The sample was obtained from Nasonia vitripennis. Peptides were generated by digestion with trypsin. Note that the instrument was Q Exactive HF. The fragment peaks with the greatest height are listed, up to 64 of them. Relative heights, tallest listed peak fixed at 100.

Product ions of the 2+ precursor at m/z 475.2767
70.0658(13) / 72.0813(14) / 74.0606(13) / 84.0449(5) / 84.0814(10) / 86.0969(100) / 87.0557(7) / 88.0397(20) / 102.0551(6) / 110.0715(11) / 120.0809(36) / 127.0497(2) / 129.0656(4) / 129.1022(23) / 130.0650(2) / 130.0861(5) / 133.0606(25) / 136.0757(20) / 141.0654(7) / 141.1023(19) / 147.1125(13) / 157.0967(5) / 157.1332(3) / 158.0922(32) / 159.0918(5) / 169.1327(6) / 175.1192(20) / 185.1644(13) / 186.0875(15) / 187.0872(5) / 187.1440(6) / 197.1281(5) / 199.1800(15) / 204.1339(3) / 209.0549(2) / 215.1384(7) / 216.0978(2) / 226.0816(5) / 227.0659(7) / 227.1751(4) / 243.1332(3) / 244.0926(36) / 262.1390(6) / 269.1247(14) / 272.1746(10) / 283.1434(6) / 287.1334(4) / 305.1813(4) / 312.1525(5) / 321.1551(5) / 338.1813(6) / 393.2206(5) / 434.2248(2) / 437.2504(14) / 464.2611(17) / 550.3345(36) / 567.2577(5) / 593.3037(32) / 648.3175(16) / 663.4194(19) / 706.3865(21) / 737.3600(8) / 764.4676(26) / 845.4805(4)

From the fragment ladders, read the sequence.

A neutral mass of 948.539 Da follows from the precursor at m/z 475.2767 with charge 2+.

Series: y; read from: C-terminus; start: water plus a proton (19.018):
y1 175.1192: +156.1014 = R
y2 338.1813: +163.0621 = Y
y3 437.2504: +99.0691 = V
y4 550.3345: +113.0841 = L/I
y5 663.4194: +113.0849 = L/I
y6 764.4676: +101.0482 = T
The gap from the last y ion to the whole peptide (MH+) is 185.08, which corresponds to possibly A + N, or G + Q (order not shown)

Take a proton (1.007) as the start and read the b series from the N-terminus:
b2 186.0875: +185.0802 = possibly A + N, or G + Q (order not shown)
b3 287.1334: +101.0459 = T

Reading, N- to C-terminus: [185.0802 Da]TLLVYR (unresolved stretches are given as masses). L = Leu or Ile.

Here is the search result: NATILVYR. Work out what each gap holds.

- NA: calculated 185.080, observed 185.0802
The peptide's calculated mass is 948.539 Da.

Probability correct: 99%
Assignments: imm V at 72.0813, imm T at 74.0606, imm L/I at 86.0969, a1 at 87.0557, imm Y at 136.0757, a2 at 158.0922, y1 at 175.1192, b2 at 186.0875, int(TI-CO) at 187.1440, int(TI-H2O) at 197.1281, int(IL-CO) at 199.1800, int(TI) at 215.1384, int(IL) at 227.1751, b3-H2O at 269.1247, b3 at 287.1334, y2-NH3 at 321.1551, y2 at 338.1813, y3 at 437.2504, y4 at 550.3345, y5 at 663.4194, y6 at 764.4676